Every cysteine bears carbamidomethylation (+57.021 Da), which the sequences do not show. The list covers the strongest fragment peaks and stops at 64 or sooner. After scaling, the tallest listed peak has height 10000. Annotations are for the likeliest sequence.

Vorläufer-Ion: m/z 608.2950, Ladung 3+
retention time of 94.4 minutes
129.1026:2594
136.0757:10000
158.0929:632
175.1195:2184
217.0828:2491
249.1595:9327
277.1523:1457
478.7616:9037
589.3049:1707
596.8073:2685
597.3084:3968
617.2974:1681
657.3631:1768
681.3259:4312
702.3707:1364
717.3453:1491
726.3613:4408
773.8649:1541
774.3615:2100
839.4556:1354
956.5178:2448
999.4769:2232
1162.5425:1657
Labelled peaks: 136.0757 Imm-Y | 158.0929 y1-NH3 | 175.1195 y1 | 249.1595 a2 | 277.1523 b2 | 589.3049 y6 | 617.2974 y11^2 | 681.3259 y13^2 | 726.3613 y7 | 773.8649 y15^2 | 774.3615 y15^2 iso1 | 839.4556 y8 | 999.4769 y9 | 1162.5425 y10
Proposed peptides:
  IYNAGAAYCIHNAATGR (99%)
Modified residues: only the fixed ones | Molecular formula: C78H119N25O24S | Precursor error: +2.8 ppm | Explained intensity: 62% | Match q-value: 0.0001 | Protein's organism: Pseudomonas putida | Stretches of unproven order: I1-Y2, N3-A4, G5-A6, N12-G16

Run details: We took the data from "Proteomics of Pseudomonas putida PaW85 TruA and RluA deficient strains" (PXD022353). The biological material was derived from Pseudomonas putida KT2440. Experimental condition: strain: PaW85 (KT2440 isogenic); material: whole cells; genotype: truA deletion; medium: M9 glucose + casamino acids; time: mid-log phase. The digesting enzyme was trypsin. Instrument | LTQ Orbitrap XL.